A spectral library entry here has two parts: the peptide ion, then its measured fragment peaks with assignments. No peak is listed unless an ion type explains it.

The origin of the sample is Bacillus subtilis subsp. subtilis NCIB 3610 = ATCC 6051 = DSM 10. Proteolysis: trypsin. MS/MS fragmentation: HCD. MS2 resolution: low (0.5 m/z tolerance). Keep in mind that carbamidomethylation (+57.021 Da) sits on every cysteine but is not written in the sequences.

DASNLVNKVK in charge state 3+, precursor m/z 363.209
(246.28 41) y2
(251.10 38) b5²⁺
(272.18 94) y7³⁺
(274.03 36) b3
(374.22 24) y3
(387.90 46) b4
(451.45 41) y8²⁺
(471.10 34) b9²⁺ or y4-NH3
(488.27 100) y4
(489.31 30) y4+i
(587.24 82) y5
(588.22 41) y5+i
(700.32 40) y6
Chance of being right: 99%